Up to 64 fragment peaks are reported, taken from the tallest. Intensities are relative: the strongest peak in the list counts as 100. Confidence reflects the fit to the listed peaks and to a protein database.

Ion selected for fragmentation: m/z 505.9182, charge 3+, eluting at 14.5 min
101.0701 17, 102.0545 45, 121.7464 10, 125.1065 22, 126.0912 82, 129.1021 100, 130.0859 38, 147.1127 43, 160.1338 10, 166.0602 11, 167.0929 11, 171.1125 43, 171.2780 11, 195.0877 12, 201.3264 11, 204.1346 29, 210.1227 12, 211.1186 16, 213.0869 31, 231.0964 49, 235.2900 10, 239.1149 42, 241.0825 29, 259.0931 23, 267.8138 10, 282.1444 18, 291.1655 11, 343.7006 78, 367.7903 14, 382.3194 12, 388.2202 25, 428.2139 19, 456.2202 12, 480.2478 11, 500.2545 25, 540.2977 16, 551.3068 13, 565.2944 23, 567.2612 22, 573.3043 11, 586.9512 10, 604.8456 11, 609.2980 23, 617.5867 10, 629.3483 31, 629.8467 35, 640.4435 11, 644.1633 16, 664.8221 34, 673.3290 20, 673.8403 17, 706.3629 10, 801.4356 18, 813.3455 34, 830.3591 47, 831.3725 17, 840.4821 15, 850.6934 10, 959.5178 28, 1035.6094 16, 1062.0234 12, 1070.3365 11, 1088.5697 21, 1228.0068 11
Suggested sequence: (ac)-KQEESADARAPSGK
ID confidence: high, 99%
Modified residues: acetylation on the N-terminus
Chemical formula: C61H102N20O25
Theoretical neutral mass: 1514.7325 Da
Mass error: +0.2 ppm
Intensity explained: 39%
Bond coverage: 10 of 13
Source protein: Protein flightless-1 homolog (FLII, Q13045)
Organism: Homo sapiens
Residues whose order the peaks leave open: S5-A6, A8-A10
Peak assignments: 147.1127 (y1), 204.1346 (y2), 291.1655 (y3), 388.2202 (y4), 343.7006 (y7++), 801.4356 (y8), 480.2478 (y10++), 609.2980 (y12++), 673.3290 (y13++), 171.1125 (b1), 428.2139 (b3), 830.3591 (b7), 129.1021 (y1-H2O), 130.0859 (y1-NH3), 282.1444 (b2-NH3), 101.0701 (Q immonium), 102.0545 (E immonium)

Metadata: Species: Homo sapiens. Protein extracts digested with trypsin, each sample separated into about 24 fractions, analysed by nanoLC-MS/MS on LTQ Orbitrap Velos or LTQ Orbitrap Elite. The peptides result from digestion with trypsin. The fragments were produced by HCD.